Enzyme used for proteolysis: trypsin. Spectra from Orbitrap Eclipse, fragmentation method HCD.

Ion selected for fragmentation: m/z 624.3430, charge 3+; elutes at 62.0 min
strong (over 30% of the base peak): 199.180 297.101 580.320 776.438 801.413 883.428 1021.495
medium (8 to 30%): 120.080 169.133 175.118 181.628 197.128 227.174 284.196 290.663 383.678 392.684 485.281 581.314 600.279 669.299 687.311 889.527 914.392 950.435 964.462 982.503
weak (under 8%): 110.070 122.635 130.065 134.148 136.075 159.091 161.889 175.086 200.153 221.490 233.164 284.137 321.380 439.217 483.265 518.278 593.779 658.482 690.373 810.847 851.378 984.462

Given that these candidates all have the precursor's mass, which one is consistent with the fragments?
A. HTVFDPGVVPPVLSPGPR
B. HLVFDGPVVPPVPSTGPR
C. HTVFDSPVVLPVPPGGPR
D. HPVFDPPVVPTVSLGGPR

C (HTVFDSPVVLPVPPGGPR).

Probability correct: 99%
Annotated peaks: 175.118 is y1, 483.265 is y5, 580.320 is y6, 290.663 is y6++, 776.438 is y8, 889.527 is y9, 600.279 is b5, 687.311 is b6, 392.684 is b7++, 883.428 is b8, 982.503 is b9, 669.299 is b6-H2O, 383.678 is b7-H2O++, 169.133 is internal-PV-CO, 197.128 is internal-PV, 110.070 is immonium H, 120.080 is immonium F